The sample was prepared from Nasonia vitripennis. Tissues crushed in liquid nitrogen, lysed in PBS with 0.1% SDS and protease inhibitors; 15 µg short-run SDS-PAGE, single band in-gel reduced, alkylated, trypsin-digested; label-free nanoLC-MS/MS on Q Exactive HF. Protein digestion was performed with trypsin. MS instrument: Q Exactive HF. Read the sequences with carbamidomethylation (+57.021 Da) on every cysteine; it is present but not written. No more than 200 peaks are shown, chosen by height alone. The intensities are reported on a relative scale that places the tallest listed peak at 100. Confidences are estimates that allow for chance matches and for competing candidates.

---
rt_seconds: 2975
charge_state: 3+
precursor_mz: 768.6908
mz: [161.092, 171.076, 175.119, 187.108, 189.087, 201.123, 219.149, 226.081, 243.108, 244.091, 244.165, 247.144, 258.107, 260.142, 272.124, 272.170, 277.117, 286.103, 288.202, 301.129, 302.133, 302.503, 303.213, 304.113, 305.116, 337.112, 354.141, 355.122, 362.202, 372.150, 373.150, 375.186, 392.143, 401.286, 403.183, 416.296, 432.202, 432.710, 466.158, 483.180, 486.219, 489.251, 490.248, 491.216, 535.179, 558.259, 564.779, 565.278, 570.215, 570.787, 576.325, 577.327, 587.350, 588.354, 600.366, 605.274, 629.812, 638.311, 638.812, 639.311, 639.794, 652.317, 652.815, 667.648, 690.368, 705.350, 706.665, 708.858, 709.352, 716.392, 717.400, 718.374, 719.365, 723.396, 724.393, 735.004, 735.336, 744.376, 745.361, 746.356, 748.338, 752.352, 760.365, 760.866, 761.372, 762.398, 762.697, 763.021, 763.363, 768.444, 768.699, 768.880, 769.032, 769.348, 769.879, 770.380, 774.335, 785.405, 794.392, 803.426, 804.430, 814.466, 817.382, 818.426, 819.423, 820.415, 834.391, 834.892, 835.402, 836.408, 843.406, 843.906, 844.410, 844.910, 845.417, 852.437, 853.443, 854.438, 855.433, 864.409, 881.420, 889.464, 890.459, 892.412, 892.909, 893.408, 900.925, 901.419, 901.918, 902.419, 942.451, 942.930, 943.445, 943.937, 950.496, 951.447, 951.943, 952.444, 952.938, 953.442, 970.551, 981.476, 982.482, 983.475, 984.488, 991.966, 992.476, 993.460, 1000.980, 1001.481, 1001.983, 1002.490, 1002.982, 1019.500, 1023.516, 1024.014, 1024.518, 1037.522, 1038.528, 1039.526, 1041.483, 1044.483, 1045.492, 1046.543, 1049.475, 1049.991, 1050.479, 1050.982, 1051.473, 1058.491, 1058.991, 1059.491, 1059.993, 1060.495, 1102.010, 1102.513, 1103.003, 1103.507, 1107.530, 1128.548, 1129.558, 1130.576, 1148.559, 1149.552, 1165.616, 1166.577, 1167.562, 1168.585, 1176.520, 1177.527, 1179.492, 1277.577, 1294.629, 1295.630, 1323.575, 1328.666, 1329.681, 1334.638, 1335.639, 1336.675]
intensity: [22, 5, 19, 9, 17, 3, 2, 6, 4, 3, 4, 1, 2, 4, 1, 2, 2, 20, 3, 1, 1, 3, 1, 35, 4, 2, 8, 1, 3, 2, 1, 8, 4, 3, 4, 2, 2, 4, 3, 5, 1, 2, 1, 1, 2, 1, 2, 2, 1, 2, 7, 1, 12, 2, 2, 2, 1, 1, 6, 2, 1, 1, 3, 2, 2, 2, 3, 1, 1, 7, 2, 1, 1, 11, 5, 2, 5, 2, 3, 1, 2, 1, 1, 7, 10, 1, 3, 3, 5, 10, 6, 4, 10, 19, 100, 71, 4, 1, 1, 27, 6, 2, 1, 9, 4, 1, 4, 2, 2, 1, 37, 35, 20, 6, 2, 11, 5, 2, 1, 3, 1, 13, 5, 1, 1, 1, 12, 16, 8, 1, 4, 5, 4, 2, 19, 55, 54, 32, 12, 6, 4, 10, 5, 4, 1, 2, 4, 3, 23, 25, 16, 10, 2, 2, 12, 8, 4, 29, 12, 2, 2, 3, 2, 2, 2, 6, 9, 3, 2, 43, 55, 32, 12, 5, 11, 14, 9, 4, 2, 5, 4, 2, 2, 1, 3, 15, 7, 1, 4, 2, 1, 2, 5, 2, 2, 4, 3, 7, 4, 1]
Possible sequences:
#1 TSDVTDTRGNEFEEFCLKR (near certain)
PTMs: only the fixed ones
Chemical formula: C96H150N28O36S
Calculated mass: 2303.0488 Da
Explained intensity: 52%
Protein: RNA helicase (100119050, A0A7M7TBZ7)
Organism: Nasonia vitripennis
Order not fixed by the main ion series: T7-E11
Fragment matches: a(2) = 161.092 | b(2)-H2O = 171.076 | y(1) = 175.119 | b(2) = 189.087 | VT internal = 201.123 | NE-H2O internal = 226.081 | NE internal = 244.091 | EF internal = 277.117 | b(3)-H2O = 286.103 | SDV internal = 302.133 | y(2) = 303.213 | b(3) = 304.113 | b(3) iso1 = 305.116 | y(5)++ = 362.202 | a(4) = 375.186 | b(4) = 403.183 | y(3) = 416.296 | b(5)-H2O = 486.219 | y(8)++ = 564.779 | y(8)++ iso1 = 565.278 | y(4) = 576.325 | y(4) iso1 = 577.327 | y(5) = 723.396 | y(5) iso1 = 724.393 | y(18)+++ = 735.004 | prec-H2O+++ = 762.697 | prec-NH3+++ = 763.021 | y(13)-H2O++ = 834.391 | y(13)-H2O++ iso1 = 834.892 | y(13)++ = 843.406 | y(13)++ iso1 = 843.906 | y(13)++ iso2 = 844.410 | y(13)++ iso3 = 844.910 | y(6) = 852.437 | y(6) iso1 = 853.443 | y(14)-NH3++ = 892.412 | y(14)-NH3++ iso1 = 892.909 | y(14)-NH3++ iso2 = 893.408 | y(14)++ = 900.925 | y(15)-H2O++ = 942.451 | y(15)-NH3++ = 942.930 | y(15)++ = 951.447 | y(15)++ iso1 = 951.943 | y(15)++ iso2 = 952.444 | y(15)++ iso3 = 952.938 | y(7) = 981.476 | y(7) iso1 = 982.482 | y(16)-H2O++ = 991.966 | y(16)-NH3++ = 992.476 | y(16)++ = 1000.980 | y(16)++ iso1 = 1001.481 | y(16)++ iso2 = 1001.983 | y(16)++ iso3 = 1002.490 | y(17)-H2O++ = 1049.475 | y(17)-NH3++ = 1049.991 | y(17)++ = 1058.491 | y(17)++ iso1 = 1058.991 | y(17)++ iso2 = 1059.491 | y(17)++ iso3 = 1059.993 | y(18)++ = 1102.010 | y(18)++ iso1 = 1102.513 | y(8) = 1128.548 | y(8) iso1 = 1129.558 | b(11) = 1176.520 | b(11) iso1 = 1177.527 | b(12) = 1323.575